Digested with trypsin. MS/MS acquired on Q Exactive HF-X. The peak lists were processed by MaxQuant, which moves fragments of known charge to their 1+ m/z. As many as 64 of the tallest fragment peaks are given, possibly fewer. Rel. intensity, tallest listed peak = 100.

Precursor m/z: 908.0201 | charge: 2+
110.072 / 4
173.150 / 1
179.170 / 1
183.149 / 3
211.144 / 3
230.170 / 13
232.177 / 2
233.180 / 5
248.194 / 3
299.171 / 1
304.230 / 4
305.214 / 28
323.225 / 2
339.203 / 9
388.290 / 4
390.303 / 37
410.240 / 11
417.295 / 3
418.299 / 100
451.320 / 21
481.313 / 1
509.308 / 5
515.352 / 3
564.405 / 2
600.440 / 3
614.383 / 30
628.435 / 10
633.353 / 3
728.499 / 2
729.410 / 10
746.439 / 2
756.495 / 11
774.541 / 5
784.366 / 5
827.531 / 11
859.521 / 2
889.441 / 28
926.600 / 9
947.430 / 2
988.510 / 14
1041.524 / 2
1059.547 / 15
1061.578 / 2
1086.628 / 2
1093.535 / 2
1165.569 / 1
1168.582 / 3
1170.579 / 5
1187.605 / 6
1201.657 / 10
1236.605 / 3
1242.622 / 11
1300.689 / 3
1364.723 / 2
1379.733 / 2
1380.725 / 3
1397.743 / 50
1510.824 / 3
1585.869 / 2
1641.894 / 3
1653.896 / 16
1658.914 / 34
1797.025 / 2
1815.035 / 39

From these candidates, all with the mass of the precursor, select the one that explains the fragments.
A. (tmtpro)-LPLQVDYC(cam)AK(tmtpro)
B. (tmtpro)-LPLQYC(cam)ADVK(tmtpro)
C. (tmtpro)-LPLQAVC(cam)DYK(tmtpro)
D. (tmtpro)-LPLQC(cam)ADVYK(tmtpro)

C, peptide (tmtpro)-LPLQAVC(cam)DYK(tmtpro).

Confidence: secure
Assignments:
183.149  int. PL-CO
211.144  int. PL
299.171  int. QAV
305.214  cleaved tag
339.203  int. PLQ
390.303  a1
410.240  int. PLQA
418.299  b1
451.320  y1
509.308  int. PLQAV
515.352  b2
600.440  a3
614.383  y2
628.435  b3
728.499  a4
729.410  y3
756.495  b4
827.531  b5
889.441  y4
926.600  b6
988.510  y5
1059.547  y6
1086.628  b7
1170.579  y7-NH3
1187.605  y7
1201.657  b8
1300.689  y8
1364.723  b9
1379.733  y9-H2O
1380.725  y9-NH3
1397.743  y9
1815.035  parent